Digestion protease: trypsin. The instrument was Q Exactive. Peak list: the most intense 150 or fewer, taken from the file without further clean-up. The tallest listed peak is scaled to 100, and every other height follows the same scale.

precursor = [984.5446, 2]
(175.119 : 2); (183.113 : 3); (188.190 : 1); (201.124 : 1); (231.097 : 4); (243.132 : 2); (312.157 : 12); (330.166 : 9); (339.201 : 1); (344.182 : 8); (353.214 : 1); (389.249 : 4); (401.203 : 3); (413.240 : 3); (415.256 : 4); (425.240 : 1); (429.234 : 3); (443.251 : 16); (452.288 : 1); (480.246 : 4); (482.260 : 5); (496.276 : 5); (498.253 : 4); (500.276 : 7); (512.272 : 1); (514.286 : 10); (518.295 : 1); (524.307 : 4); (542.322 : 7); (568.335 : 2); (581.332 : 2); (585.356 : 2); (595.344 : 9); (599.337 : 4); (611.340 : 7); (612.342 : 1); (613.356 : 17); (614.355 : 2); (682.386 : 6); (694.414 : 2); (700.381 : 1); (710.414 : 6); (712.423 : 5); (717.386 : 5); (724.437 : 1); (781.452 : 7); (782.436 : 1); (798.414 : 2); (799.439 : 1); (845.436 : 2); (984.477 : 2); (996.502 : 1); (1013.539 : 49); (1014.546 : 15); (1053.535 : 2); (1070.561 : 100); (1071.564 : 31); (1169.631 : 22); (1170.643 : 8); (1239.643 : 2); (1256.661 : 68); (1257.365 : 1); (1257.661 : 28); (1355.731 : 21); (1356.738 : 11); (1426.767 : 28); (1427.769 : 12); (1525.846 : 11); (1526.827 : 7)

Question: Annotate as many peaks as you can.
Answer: 1070.561: y10; 1256.661: y12; 1013.539: y9; 1071.564: y10 13C; 1257.661: y12 13C; 1426.767: y14; 1169.631: y11; 1355.731: y13; 613.356: b6; 443.251: b4; 1014.546: y9 13C; 1427.769: y14 13C; 312.157: b3-H2O; 1356.738: y13 13C; 1525.846: y15; 330.166: b3; 595.344: b6-H2O; 1170.643: y11 13C; 344.182: int. TEI; 781.452: b8-H2O; 542.322: b5; 717.386: y6; 712.423: b7; 231.097: int. TE; 415.256: a4; 389.249: y3; 524.307: b5-H2O; 183.113: b2-H2O; 413.240: int. EIVA; 1053.535: y10-NH3; 694.414: b7-H2O; 243.132: int. EI; 614.355: b6 13C; 175.119: y1; 1239.643: y12-NH3; 996.502: y9-NH3; 425.240: b4-H2O; 518.295: y4; 201.124: b2

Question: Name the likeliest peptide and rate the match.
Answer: VTEIVAVSVGPAQAQETLR [99%]

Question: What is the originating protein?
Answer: Electron transfer flavoprotein subunit beta (etfB, Q57AT3), residues 55 to 73.

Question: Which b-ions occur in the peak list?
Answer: b2, b3, b4, b5, b6 and b7.